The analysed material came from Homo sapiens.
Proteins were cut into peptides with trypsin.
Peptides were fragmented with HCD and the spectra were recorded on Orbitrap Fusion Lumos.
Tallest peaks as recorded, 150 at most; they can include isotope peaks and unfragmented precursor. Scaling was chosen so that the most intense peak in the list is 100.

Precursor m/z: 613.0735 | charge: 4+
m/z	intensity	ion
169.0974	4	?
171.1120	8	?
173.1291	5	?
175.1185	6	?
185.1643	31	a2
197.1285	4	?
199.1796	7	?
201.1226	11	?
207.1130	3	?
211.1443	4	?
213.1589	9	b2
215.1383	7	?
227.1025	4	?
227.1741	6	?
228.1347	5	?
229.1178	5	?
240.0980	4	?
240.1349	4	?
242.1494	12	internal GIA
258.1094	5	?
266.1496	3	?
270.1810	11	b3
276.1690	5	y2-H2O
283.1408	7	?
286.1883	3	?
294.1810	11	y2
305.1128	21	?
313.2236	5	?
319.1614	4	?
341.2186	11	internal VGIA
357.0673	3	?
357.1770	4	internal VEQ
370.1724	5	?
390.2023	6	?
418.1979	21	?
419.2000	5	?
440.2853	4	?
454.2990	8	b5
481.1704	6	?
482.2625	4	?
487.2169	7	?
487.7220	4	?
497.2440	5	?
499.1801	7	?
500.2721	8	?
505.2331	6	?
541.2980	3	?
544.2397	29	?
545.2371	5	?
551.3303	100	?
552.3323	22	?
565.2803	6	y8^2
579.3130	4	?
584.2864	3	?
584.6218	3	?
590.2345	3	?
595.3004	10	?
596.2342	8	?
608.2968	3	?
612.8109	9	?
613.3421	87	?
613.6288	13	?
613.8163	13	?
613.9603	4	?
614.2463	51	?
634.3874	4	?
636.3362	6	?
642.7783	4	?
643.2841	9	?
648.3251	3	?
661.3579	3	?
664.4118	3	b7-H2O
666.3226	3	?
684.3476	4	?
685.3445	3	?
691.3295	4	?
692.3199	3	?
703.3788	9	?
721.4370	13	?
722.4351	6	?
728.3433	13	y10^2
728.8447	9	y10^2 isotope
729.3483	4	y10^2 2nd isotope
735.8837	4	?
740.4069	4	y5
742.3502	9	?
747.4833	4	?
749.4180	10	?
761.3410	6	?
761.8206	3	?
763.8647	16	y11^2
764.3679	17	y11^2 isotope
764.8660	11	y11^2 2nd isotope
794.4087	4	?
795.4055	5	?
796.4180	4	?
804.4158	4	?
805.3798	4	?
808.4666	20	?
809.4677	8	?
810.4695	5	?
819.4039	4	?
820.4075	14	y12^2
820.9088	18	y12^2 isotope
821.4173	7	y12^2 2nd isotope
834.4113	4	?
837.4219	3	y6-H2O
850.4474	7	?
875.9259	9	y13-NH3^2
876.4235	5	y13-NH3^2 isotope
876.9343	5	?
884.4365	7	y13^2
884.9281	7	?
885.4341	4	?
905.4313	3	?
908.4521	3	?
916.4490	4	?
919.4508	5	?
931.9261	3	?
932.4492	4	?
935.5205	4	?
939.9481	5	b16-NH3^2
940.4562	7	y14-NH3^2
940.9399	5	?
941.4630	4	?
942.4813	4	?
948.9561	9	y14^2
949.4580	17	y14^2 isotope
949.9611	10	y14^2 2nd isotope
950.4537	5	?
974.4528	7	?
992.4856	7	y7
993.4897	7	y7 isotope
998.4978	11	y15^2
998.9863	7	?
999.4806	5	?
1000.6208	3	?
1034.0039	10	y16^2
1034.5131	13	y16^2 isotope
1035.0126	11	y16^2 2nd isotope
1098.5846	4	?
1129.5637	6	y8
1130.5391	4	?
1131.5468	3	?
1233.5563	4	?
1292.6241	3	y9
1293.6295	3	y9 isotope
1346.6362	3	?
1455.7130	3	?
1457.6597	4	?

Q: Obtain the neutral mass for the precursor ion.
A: Taking the proton mass 1.00728 off the m/z and then multiplying by 4 gives 2448.265 Da.

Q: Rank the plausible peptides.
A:
  IVGIAVEQLAYYHHDWFIFK [0.99]

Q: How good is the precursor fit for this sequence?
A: Theoretical m/z 613.0730; mass error +0.8 ppm.

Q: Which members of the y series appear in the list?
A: y2, y5, y7, y8, y9, y10, y11, y12, y13, y14, y15 and y16.

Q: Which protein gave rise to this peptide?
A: H(+)/Cl(-) exchange transporter 3 (CLCN3, P51790), residues 540 to 559.

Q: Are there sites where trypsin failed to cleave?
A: It has none.